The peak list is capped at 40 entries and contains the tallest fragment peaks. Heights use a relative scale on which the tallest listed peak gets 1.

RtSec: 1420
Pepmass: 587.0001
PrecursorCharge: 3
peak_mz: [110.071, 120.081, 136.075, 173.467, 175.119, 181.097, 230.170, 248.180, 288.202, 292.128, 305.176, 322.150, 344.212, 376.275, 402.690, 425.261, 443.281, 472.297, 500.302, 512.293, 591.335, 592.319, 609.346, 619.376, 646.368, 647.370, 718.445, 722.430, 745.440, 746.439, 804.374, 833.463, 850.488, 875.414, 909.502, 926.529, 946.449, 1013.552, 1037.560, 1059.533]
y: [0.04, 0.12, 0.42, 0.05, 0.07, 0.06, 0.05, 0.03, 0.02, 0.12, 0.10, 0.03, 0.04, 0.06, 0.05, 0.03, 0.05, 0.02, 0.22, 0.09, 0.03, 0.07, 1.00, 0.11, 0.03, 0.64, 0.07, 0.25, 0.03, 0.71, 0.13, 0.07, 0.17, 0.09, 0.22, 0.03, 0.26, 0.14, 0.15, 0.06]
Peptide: [TMT6plex]-NVGFVYQLPSHIR, probability 99%
Formula: C79[13C]4H128N21[15N]O20
Theoretical neutral mass: 1757.9780 Da
Intensity explained: 85%
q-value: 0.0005
Protein match: Protein kinase domain-containing protein (CTHT_0036940, G0S7N3)
Protein positions: 346-358
Taxon: Chaetomium thermophilum
Residues the ladder does not order: none
Matched peaks: 110.071 [imm H], 120.081 [imm F], 136.075 [imm Y], 175.119 [y1], 230.170 [tag ion], 288.202 [y2], 292.128 [internal YQ], 305.176 [y5++], 322.150 [internal PSH], 344.212 [b1], 425.261 [y3], 443.281 [b2], 500.302 [b3], 512.293 [y4], 591.335 [y5-H2O], 592.319 [y5-NH3], 609.346 [y5], 619.376 [a4], 647.370 [b4], 718.445 [a5], 722.430 [y6], 746.439 [b5], 833.463 [y7-NH3], 850.488 [y7], 909.502 [b6], 1013.552 [y8], 1037.560 [b7]

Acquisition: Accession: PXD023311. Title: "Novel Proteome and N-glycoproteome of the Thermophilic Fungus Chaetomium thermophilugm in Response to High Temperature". The sample material stems from Thermochaetoides thermophila. Sample conditions: strain: CGMCC 3.17990; material: mycelium; medium: CCM medium; time: 3 days growth; temperature: 30, 50 and 55 °C mixed in one TMT set; fraction: 16. Peptides were generated by digestion with trypsin. For these measurements the instrument was Q Exactive Plus and fragmentation was done by HCD.